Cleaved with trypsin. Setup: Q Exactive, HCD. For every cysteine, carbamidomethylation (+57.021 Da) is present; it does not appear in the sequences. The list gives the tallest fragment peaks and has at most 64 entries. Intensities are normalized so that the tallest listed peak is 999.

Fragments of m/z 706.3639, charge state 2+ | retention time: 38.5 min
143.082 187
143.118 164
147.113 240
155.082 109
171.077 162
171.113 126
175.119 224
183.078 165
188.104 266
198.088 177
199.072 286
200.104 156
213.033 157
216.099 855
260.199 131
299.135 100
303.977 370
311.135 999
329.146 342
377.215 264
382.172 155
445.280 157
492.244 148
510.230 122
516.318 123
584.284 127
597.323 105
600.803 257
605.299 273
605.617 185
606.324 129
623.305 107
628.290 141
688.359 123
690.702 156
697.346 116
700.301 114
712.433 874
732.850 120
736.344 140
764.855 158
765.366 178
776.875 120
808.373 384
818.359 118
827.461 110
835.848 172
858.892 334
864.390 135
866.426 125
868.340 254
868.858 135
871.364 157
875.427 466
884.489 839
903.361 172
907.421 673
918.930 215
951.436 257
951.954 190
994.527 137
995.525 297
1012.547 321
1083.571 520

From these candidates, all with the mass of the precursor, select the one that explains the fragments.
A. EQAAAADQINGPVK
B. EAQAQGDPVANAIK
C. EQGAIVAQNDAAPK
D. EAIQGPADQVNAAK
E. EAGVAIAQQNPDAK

B.

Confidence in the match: 0.99
What each peak is:
  311.135 b3-H2O+
  712.433 y7+
  884.489 y9+
  1083.571 y11+
  329.146 b3+
  1012.547 y10+
  995.525 y10-NH3+
  147.113 y1+
  183.078 b2-H2O+
  445.280 y4+
  382.172 b4-H2O+
  994.527 y10-H2O+
  260.199 y2+
  606.324 y12++
  516.318 y5+
  510.230 b5-H2O+
  697.346 prec-H2O++
  700.301 b7+
  827.461 y8+
  597.323 y12-H2O++